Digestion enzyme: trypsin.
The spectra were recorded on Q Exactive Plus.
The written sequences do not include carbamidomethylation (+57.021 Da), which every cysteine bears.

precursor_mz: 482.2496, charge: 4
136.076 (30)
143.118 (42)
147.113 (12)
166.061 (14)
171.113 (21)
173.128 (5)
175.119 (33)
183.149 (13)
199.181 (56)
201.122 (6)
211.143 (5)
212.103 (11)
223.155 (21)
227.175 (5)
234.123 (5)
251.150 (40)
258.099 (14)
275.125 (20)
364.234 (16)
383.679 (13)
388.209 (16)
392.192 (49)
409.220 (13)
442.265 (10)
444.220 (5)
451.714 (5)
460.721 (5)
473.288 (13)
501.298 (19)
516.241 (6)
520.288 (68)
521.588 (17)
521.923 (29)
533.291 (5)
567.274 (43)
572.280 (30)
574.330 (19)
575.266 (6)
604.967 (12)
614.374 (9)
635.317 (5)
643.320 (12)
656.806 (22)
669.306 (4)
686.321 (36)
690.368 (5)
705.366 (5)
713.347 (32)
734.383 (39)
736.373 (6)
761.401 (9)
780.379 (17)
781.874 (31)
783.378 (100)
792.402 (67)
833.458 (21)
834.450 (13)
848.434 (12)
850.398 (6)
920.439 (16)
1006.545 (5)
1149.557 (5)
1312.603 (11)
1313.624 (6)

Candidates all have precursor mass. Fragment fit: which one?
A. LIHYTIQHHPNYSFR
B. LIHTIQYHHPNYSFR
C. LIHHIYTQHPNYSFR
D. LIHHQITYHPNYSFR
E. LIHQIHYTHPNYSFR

Answer C: LIHHIYTQHPNYSFR. Counting the matched b and y ions gives 16 for A, 16 for B, 24 for C, 19 for D and 16 for E.

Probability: 0.99
Peaks accounted for:
136.076,imm(Y)
175.119,y1
199.181,a2
212.103,int PN
227.175,b2
251.150,b4++
275.125,int HH
364.234,b3
383.679,y6-NH3++
388.209,int IHH
392.192,y6++
409.220,y3
451.714,y7-H2O++
460.721,y7++
501.298,b4
516.241,y8-NH3++
521.588,y12+++
521.923,y12+++ isotope
567.274,y13+++
572.280,y4
575.266,y9++
604.967,y14+++
614.374,b5
656.806,y10++
669.306,y5-NH3
686.321,y5
713.347,y11++
781.874,y12++
783.378,y6
850.398,y13++
920.439,y7
1006.545,b8
1149.557,y9
1312.603,y10